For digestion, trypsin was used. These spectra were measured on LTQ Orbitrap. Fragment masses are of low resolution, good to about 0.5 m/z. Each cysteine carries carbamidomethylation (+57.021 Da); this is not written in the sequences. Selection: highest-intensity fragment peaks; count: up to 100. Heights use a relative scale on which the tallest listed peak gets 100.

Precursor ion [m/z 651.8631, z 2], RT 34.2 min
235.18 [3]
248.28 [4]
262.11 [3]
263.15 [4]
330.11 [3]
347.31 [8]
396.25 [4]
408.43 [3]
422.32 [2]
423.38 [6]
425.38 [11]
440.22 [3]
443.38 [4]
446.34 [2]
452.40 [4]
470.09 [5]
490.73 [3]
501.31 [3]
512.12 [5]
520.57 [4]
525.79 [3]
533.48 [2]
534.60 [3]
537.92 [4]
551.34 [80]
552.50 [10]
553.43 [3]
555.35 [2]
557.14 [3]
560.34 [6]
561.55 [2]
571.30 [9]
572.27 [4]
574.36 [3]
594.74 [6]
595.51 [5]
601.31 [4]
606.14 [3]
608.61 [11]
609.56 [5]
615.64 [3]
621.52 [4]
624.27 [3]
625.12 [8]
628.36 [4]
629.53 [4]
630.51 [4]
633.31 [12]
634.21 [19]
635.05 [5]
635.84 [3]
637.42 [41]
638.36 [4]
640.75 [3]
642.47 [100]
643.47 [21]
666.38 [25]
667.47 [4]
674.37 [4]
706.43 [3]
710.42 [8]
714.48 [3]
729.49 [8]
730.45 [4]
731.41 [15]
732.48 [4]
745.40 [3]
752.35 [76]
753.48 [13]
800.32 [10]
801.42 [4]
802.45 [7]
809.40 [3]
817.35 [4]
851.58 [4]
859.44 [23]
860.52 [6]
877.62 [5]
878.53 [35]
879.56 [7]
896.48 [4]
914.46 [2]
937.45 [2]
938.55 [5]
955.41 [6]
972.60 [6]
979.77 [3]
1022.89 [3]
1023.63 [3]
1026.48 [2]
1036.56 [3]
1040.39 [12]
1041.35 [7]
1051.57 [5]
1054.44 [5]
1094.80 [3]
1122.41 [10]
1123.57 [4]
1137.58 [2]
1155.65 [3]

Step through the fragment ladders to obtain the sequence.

A neutral mass of 1301.712 Da follows from the precursor at m/z 651.8631 with charge 2+.

The y series goes from the C-terminus, and its starting value is water plus a proton (19.018):
y? 452.40: +433.38 = a gap that this step does not resolve
y? 551.34: +98.94 = V
y? 666.38: +115.04 = D
y? 878.53: +212.15 = possibly D + P, or L/I + V
y? 1040.39: +161.86 = a gap that this step does not resolve
Taking the last y ion from MH+ leaves 262.33 = possibly D + F, or D + M(+15.99), or M + M, or V + Y

In the b series, reading runs from the N-terminus and begins at a proton (1.007):
b2 263.15: +262.14 = possibly D + F, or D + M(+15.99), or M + M, or V + Y
b? 425.38: +162.23 = a gap that this step does not resolve
b? 637.42: +212.04 = possibly D + P, or L/I + V
b? 752.35: +114.93 = D
b? 938.55: +186.20 = possibly W, or A + D, or E + G, or S + V
b? 1051.57: +113.02 = L/I
b? 1122.41: +70.84 = A
Step from the final b ion to the whole peptide (MH+ - H2O): 162.30 = a gap that this step does not resolve

Between the cleavages of b 938.55 and y 452.40, by the precursor mass: 87.22 = S

Partial sequence: {262.14}{162.23}{212.04}DVSLA{162.30}. L is written for L/I.

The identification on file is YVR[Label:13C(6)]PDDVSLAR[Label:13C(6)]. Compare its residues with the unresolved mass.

YV accounts for the 262.14 gap (calc. 262.132).
R[Label:13C(6)] accounts for the 162.23 gap (calc. 162.121).
PD accounts for the 212.04 gap (calc. 212.080).
R[Label:13C(6)] accounts for the 162.30 gap (calc. 162.121).
Its calculated mass is 1301.713 Da, and the precursor gives 1301.712.

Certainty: 0.99
Peak labels:
| m/z | ion |
|---|---|
| 452.40 | y4 |
| 551.34 | y5 |
| 666.38 | y6 |
| 878.53 | y8 |
| 1040.39 | y9 |
| 263.15 | b2 |
| 425.38 | b3 |
| 637.42 | b5 |
| 752.35 | b6 |
| 938.55 | b8 |
| 1051.57 | b9 |
| 1122.41 | b10 |
| 642.47 | parent-H2O++ |
| 552.50 | y5 isotope |
| 638.36 | b5 isotope |
| 667.47 | y6 isotope |
| 753.48 | b6 isotope |
| 879.56 | y8 isotope |
| 1041.35 | y9 isotope |
| 1123.57 | b10 isotope |